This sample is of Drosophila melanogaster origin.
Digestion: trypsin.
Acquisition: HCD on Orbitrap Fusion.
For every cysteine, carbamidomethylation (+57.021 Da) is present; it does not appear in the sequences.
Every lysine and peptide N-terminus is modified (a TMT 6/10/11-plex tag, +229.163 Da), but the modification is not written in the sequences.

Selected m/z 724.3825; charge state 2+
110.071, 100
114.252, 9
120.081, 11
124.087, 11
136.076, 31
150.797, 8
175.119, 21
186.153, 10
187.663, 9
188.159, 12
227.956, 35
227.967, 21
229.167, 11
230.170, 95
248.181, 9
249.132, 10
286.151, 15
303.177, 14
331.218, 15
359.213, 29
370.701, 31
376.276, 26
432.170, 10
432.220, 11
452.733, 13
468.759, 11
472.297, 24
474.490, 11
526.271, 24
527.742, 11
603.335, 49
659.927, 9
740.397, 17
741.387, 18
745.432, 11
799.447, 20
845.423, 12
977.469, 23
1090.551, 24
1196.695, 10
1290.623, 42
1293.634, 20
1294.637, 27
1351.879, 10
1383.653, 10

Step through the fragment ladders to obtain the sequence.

The precursor sits at m/z 724.3825 with charge 2+, so the neutral mass is 1446.750 Da.

We read the y series from the C-terminus, starting from water plus a proton (19.018):
y1 175.119: +156.101 = R
y2 303.177: +128.058 = Q
y3 432.220: +129.043 = E
y? 845.423: +413.203 = a gap, left open
Step from the last y ion to MH+: 602.33 = a gap, left open

Stepping through the b ions from the N-terminus, beginning from a proton (1.007):
b1 359.213: +358.206 = E with the terminal +229.16
b2 472.297: +113.084 = L/I
b3 603.335: +131.038 = M
b4 740.397: +137.062 = H

Joining the ladders at b 740.397 and y 432.220: 276.15 = possibly L/I + Y (order not shown)

These steps get as far as ELMH[gap 276.15]EQR, leaving the gaps open. L stands for leucine or isoleucine, which have the same mass.

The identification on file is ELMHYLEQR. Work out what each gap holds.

Gap 276.15 -> YL (276.147)
The peptide's calculated mass is 1446.749 Da.

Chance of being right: 0.99
Fragment matches: 110.071 imm(H); 136.076 imm(Y); 175.119 y1; 230.170 cleaved tag; 286.151 y2-NH3; 303.177 y2; 331.218 a1; 359.213 b1; 370.701 b4++; 432.170 int. MHY; 432.220 y3; 472.297 b2; 603.335 b3; 740.397 b4; 845.423 y6